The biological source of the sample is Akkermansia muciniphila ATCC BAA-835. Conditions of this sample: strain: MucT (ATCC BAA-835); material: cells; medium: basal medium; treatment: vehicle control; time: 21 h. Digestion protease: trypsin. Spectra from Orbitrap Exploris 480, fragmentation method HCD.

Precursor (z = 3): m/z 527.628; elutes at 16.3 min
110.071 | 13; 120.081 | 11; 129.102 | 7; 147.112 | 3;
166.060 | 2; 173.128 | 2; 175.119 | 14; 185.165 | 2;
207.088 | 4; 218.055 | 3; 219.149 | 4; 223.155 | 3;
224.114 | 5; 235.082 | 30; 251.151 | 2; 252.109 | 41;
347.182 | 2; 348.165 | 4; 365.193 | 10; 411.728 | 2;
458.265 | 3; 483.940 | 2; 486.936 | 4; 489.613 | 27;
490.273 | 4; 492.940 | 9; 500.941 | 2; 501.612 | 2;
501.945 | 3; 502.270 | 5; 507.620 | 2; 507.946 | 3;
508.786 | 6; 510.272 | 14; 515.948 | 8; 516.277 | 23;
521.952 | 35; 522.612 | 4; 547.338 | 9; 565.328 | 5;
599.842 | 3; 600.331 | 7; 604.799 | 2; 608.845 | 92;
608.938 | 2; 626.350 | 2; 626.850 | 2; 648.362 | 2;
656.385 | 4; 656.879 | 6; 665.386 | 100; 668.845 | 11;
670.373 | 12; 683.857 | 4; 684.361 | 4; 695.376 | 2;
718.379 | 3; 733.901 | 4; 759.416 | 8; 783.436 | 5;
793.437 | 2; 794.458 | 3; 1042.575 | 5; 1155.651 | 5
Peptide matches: {"NHISLTRPDLMKR": "very high"}
PTMs: none
Molecular formula: C67H117N23O19S
Calculated monoisotopic mass: 1579.8617 Da
Intensity explained: 69%
Protein: Fibronectin type-III domain-containing protein (Amuc_1593, B2ULM6)
Location: 150-162
Taxon: Akkermansia muciniphila
Assigned peaks:
| m/z | ion |
|---|---|
| 110.071 | imm. H |
| 175.119 | y1 |
| 223.155 | internal-HI-CO |
| 224.114 | a2 |
| 235.082 | b2-NH3 |
| 251.151 | internal-HI |
| 252.109 | b2 |
| 347.182 | b3-H2O |
| 348.165 | b3-NH3 |
| 365.193 | b3 |
| 411.728 | b7++ |
| 458.265 | y7++ |
| 489.613 | y12+++ |
| 508.786 | y8++ |
| 521.952 | precursor-NH3+++ |
| 547.338 | y4 |
| 565.328 | y9++ |
| 599.842 | y10-H2O++ |
| 600.331 | y10-NH3++ |
| 608.845 | y10++ |
| 656.385 | y11-H2O++ |
| 656.879 | y11-NH3++ |
| 665.386 | y11++ |
| 759.416 | y6 |